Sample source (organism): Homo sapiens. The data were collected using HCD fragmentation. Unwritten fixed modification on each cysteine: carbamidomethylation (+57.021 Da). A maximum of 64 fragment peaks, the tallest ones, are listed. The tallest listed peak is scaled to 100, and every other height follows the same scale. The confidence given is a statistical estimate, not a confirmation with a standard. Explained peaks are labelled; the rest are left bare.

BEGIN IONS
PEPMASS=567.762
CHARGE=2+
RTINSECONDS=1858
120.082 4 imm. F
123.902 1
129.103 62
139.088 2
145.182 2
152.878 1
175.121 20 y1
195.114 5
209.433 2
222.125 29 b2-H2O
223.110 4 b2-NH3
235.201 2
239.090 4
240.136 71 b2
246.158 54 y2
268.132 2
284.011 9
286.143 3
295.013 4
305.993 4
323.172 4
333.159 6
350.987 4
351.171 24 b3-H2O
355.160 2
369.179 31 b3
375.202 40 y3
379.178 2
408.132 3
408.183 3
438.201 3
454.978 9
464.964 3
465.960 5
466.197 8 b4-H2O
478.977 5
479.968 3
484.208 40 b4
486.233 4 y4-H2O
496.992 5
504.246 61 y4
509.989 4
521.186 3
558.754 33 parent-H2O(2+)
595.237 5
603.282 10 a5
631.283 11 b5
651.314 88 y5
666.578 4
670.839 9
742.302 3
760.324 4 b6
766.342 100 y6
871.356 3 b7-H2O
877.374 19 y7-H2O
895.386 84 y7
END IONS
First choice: (-17.03)-QKEDFEEAR
Conf.: confident
Modifications: cyclisation to pyroglutamate on the N-terminus
Formula: C48H71N13O19
Share of listed intensity explained: 80%
Backbone bonds with an ion: 7 of 8
Precursor neutral mass: 1133.509 Da
Stretches of unproven order: Q1-K2